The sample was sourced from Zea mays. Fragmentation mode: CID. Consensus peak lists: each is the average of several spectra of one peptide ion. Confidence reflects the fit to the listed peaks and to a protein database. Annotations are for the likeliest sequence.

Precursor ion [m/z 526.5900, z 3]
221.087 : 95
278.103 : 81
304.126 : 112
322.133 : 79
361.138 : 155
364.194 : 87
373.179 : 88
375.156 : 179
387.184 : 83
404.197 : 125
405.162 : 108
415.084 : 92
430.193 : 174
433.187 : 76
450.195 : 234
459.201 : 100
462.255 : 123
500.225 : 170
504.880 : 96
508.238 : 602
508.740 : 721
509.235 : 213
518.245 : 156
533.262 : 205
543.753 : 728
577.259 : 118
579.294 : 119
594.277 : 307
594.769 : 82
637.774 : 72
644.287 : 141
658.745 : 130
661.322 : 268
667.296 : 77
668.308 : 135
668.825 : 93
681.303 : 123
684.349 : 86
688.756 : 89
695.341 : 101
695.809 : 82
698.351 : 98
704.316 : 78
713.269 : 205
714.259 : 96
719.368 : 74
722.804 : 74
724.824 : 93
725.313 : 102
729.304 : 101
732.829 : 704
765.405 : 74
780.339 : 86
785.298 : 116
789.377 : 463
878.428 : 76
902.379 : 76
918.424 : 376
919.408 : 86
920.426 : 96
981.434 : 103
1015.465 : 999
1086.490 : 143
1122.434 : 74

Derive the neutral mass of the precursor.
Computed: 1576.748 Da. Method: (m/z − 1.00728) × 3.

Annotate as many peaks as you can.
1015.465 = y8; 543.753 = y9(2+); 508.740 = y8(2+) 13C; 732.829 = y13(2+); 508.238 = y8(2+); 789.377 = b8; 918.424 = y7; 594.277 = y10(2+); 661.322 = y5; 509.235 = y8(2+) 13C2; 713.269 = internal PEQQDD; 533.262 = y4; 1086.490 = y9; 644.287 = y5-NH3; 304.126 = internal GYT-H2O; 221.087 = internal GY; 373.179 = b4-H2O; 594.769 = y10(2+) 13C; 695.809 = y12-NH3(2+); 322.133 = internal GYT; 704.316 = y12(2+); 667.296 = y11-NH3(2+)

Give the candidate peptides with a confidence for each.
LGGYTAPEQQDDKR 0.99

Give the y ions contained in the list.
y4, y5, y7, y8, y9, y10, y12 and y13.

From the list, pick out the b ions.
b8.

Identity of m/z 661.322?
m/z 661.322 = y5; the last 5 residues (QDDKR), charge 1+.

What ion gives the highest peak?
Assignment for m/z 1015.465: y8, i.e. the last 8 residues (PEQQDDKR), charge 1+.